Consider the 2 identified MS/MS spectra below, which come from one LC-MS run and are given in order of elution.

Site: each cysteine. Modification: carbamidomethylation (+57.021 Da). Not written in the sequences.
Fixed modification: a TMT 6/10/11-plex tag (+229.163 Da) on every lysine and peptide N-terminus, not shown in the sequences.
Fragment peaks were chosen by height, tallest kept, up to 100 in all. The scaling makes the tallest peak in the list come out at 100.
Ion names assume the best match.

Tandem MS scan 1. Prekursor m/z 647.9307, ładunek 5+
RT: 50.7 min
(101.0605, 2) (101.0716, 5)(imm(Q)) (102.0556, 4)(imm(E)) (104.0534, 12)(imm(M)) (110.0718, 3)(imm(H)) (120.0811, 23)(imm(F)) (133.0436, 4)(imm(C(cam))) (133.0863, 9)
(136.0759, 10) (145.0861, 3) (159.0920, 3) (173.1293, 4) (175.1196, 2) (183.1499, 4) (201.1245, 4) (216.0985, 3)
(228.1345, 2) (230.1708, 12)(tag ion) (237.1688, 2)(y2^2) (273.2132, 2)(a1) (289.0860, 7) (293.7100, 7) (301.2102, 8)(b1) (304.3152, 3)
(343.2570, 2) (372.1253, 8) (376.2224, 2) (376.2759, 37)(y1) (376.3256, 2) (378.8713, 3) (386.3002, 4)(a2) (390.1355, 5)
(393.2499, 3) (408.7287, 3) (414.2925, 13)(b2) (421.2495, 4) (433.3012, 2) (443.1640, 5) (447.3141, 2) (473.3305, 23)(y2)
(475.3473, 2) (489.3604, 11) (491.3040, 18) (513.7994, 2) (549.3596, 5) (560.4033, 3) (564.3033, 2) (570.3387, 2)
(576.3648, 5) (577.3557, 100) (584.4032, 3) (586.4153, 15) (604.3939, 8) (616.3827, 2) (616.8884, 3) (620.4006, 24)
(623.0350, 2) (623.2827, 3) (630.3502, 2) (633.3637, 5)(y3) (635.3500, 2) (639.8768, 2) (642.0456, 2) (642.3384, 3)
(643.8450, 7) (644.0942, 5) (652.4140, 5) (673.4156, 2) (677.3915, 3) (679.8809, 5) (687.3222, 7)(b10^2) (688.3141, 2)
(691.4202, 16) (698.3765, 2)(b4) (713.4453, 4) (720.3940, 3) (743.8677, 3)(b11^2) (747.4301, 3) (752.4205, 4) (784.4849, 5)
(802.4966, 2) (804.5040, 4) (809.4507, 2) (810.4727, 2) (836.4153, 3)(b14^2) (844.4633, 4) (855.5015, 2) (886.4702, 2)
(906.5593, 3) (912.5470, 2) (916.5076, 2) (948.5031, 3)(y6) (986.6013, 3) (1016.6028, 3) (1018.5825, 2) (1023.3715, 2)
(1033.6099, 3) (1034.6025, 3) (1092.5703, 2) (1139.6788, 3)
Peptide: AIHM[+15.9949]ALNCCGIAGGVEQFISDICPK
Match probability: 0.90
Alternative assignments: n/a

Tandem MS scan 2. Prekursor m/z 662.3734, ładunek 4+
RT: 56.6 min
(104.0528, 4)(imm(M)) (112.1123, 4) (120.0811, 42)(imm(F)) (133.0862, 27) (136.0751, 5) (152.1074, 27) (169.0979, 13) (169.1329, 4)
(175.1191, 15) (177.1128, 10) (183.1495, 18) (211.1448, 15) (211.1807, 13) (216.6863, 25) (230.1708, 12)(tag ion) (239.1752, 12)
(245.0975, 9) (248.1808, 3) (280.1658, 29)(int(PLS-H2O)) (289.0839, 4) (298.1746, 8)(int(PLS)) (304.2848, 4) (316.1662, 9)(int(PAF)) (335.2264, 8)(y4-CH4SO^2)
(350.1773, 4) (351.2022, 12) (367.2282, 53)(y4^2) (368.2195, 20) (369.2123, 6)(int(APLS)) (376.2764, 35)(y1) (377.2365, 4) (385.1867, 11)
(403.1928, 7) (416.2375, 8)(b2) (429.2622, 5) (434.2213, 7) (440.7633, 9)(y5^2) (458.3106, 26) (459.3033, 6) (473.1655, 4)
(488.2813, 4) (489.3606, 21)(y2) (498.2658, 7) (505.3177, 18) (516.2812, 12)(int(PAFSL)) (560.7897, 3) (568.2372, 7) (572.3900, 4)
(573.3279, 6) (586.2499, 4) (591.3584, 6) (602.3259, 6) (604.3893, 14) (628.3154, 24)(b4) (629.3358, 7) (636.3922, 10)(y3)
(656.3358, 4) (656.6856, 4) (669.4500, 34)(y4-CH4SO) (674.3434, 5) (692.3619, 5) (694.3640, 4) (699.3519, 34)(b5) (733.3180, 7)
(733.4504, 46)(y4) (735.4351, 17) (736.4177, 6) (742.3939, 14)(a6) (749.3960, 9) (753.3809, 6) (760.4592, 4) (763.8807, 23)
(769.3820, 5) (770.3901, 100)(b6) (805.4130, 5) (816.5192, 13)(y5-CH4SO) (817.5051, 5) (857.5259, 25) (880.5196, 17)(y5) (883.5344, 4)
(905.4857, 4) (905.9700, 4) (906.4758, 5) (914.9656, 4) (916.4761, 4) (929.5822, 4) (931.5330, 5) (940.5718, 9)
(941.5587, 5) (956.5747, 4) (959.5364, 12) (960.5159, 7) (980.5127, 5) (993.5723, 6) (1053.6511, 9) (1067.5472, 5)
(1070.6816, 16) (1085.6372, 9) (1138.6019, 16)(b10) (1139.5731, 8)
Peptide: GEPDAAPLSAPAFSLIFPM[+15.9949]LK
Match probability: 0.99
Alternative assignments: n/a

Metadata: organism=Rattus norvegicus. Conditions of this sample: material: adenohypophysis; multiplexed conditions: negative control and GnRH (gonadorelin) treated. Digested with trypsin. Instrument used: Q Exactive HF. Fragmentation used: HCD.